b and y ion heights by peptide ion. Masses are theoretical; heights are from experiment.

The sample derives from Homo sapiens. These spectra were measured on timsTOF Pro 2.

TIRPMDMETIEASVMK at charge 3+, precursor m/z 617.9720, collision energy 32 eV
moz=215.139; abundance=24; ann=b(2)
moz=371.240; abundance=20; ann=b(3)
moz=464.254; abundance=37; ann=y(4)
moz=535.291; abundance=34; ann=y(5)
moz=664.333; abundance=100; ann=y(6)
moz=714.360; abundance=29; ann=b(6)
moz=777.417; abundance=18; ann=y(7)
moz=845.401; abundance=26; ann=b(7)
moz=878.465; abundance=30; ann=y(8)
moz=974.443; abundance=22; ann=b(8)
moz=1007.508; abundance=19; ann=y(9)
moz=1075.491; abundance=30; ann=b(9)
moz=1188.575; abundance=11; ann=b(10)

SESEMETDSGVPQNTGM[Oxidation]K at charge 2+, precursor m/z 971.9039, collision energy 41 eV
moz=294.148; abundance=52; ann=y(2)
moz=433.157; abundance=73; ann=b(4)
moz=452.217; abundance=37; ann=y(4)
moz=564.197; abundance=42; ann=b(5)
moz=566.260; abundance=47; ann=y(5)
moz=693.240; abundance=14; ann=b(6)
moz=694.319; abundance=27; ann=y(6)
moz=791.372; abundance=100; ann=y(7)
moz=794.287; abundance=25; ann=b(7)
moz=890.440; abundance=28; ann=y(8)
moz=909.314; abundance=24; ann=b(8)
moz=947.461; abundance=17; ann=y(9)
moz=1152.436; abundance=32; ann=b(11)
moz=1250.568; abundance=14; ann=y(12)
moz=1379.611; abundance=23; ann=y(13)

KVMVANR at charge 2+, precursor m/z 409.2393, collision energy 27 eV
moz=359.211; abundance=65; ann=b(3)
moz=360.199; abundance=86; ann=y(3)
moz=459.267; abundance=77; ann=y(4)
moz=590.308; abundance=100; ann=y(5)
moz=689.376; abundance=64; ann=y(6)

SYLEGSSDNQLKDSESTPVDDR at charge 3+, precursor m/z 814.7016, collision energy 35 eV
moz=251.103; abundance=80; ann=b(2)
moz=364.187; abundance=84; ann=b(3)
moz=405.173; abundance=15; ann=y(3)
moz=493.229; abundance=64; ann=b(4)
moz=550.251; abundance=100; ann=b(5)
moz=601.294; abundance=69; ann=y(5)
moz=789.374; abundance=69; ann=y(7)
moz=802.382; abundance=95; ann=y(14)^2+
moz=859.895; abundance=54; ann=y(15)^2+
moz=870.882; abundance=95; ann=b(16)^2+
moz=903.411; abundance=58; ann=y(16)^2+
moz=946.927; abundance=93; ann=y(17)^2+
moz=975.438; abundance=74; ann=y(18)^2+
moz=1005.448; abundance=56; ann=y(9)
moz=1039.959; abundance=78; ann=y(19)^2+
moz=1096.501; abundance=62; ann=y(20)^2+
moz=1120.475; abundance=62; ann=y(10)
moz=1248.570; abundance=46; ann=y(11)

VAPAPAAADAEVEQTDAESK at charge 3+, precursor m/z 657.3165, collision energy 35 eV
moz=268.166; abundance=97; ann=b(3)
moz=339.203; abundance=87; ann=b(4)
moz=363.187; abundance=91; ann=y(3)
moz=434.225; abundance=55; ann=y(4)
moz=503.738; abundance=68; ann=y(9)^2+
moz=549.251; abundance=55; ann=y(5)
moz=578.330; abundance=40; ann=b(7)
moz=649.367; abundance=36; ann=b(8)
moz=650.299; abundance=82; ann=y(6)
moz=732.328; abundance=62; ann=y(14)^2+
moz=764.394; abundance=29; ann=b(9)
moz=778.358; abundance=80; ann=y(7)
moz=816.373; abundance=77; ann=y(16)^2+
moz=835.431; abundance=49; ann=b(10)
moz=900.418; abundance=100; ann=y(18)^2+
moz=907.400; abundance=68; ann=y(8)
moz=964.473; abundance=67; ann=b(11)
moz=1006.469; abundance=78; ann=y(9)
moz=1135.511; abundance=23; ann=y(10)

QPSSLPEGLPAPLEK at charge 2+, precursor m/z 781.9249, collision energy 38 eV
moz=313.151; abundance=88; ann=b(3)
moz=486.292; abundance=72; ann=y(4)
moz=513.267; abundance=51; ann=b(5)
moz=557.329; abundance=32; ann=y(5)
moz=654.382; abundance=100; ann=y(6)
moz=767.466; abundance=29; ann=y(7)
moz=824.488; abundance=28; ann=y(8)
moz=909.468; abundance=51; ann=b(9)
moz=953.530; abundance=32; ann=y(9)
moz=1050.583; abundance=33; ann=y(10)
moz=1163.667; abundance=18; ann=y(11)
moz=1337.731; abundance=35; ann=y(13)
moz=1416.737; abundance=39; ann=b(14)

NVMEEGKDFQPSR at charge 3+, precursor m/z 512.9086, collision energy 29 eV
moz=214.119; abundance=88; ann=b(2)
moz=359.204; abundance=83; ann=y(3)
moz=439.230; abundance=30; ann=y(7)^2+
moz=487.262; abundance=49; ann=y(4)
moz=532.262; abundance=88; ann=y(9)^2+
moz=634.331; abundance=100; ann=y(5)
moz=662.304; abundance=92; ann=y(11)^2+
moz=711.838; abundance=98; ann=y(12)^2+
moz=749.358; abundance=81; ann=y(6)
moz=877.453; abundance=36; ann=y(7)
moz=934.474; abundance=29; ann=y(8)
moz=1192.559; abundance=54; ann=y(10)

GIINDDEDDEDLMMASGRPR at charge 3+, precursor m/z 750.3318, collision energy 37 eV
moz=284.197; abundance=32; ann=b(3)
moz=322.185; abundance=43; ann=y(6)^2+
moz=398.240; abundance=18; ann=b(4)
moz=428.273; abundance=37; ann=y(3)
moz=509.768; abundance=22; ann=y(9)^2+
moz=513.267; abundance=17; ann=b(5)
moz=567.281; abundance=32; ann=y(10)^2+
moz=572.326; abundance=25; ann=y(5)
moz=631.803; abundance=42; ann=y(11)^2+
moz=643.363; abundance=26; ann=y(6)
moz=689.316; abundance=11; ann=y(12)^2+
moz=746.830; abundance=33; ann=y(13)^2+
moz=774.404; abundance=28; ann=y(7)
moz=811.351; abundance=58; ann=y(14)^2+
moz=868.864; abundance=46; ann=y(15)^2+
moz=926.378; abundance=40; ann=y(16)^2+
moz=983.399; abundance=100; ann=y(17)^2+
moz=1039.941; abundance=10; ann=y(18)^2+
moz=1492.652; abundance=28; ann=y(13)

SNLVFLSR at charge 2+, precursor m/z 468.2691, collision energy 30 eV
moz=262.151; abundance=10; ann=y(2)
moz=315.166; abundance=22; ann=b(3)
moz=375.235; abundance=20; ann=y(3)
moz=414.235; abundance=19; ann=b(4)
moz=522.303; abundance=100; ann=y(4)
moz=621.372; abundance=74; ann=y(5)
moz=734.456; abundance=19; ann=y(6)

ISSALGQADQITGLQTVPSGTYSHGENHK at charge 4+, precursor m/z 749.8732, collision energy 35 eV
moz=284.172; abundance=47; ann=y(2)
moz=359.193; abundance=71; ann=b(4)
moz=398.215; abundance=79; ann=y(3)
moz=472.277; abundance=38; ann=b(5)
moz=529.298; abundance=51; ann=b(6)
moz=565.255; abundance=86; ann=y(10)^2+
moz=584.279; abundance=55; ann=y(5)
moz=608.771; abundance=60; ann=y(11)^2+
moz=657.297; abundance=86; ann=y(12)^2+
moz=657.357; abundance=56; ann=b(7)
moz=706.831; abundance=64; ann=y(13)^2+
moz=721.338; abundance=76; ann=y(6)
moz=728.394; abundance=45; ann=b(8)
moz=757.355; abundance=65; ann=y(14)^2+
moz=808.370; abundance=41; ann=y(7)
moz=821.384; abundance=26; ann=y(15)^2+
moz=843.421; abundance=28; ann=b(9)
moz=877.926; abundance=70; ann=y(16)^2+
moz=906.437; abundance=34; ann=y(17)^2+
moz=956.961; abundance=52; ann=y(18)^2+
moz=971.433; abundance=34; ann=y(8)
moz=971.479; abundance=100; ann=b(10)
moz=1013.503; abundance=61; ann=y(19)^2+
moz=1084.563; abundance=37; ann=b(11)
moz=1185.611; abundance=25; ann=b(12)
moz=1313.587; abundance=25; ann=y(12)

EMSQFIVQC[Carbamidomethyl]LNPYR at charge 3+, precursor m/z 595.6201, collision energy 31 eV
moz=338.182; abundance=57; ann=y(2)
moz=411.700; abundance=63; ann=y(6)^2+
moz=435.235; abundance=83; ann=y(3)
moz=549.278; abundance=100; ann=y(4)
moz=623.249; abundance=34; ann=b(5)
moz=662.362; abundance=31; ann=y(5)
moz=822.393; abundance=57; ann=y(6)
moz=835.402; abundance=38; ann=b(7)
moz=950.451; abundance=52; ann=y(7)
moz=1049.520; abundance=42; ann=y(8)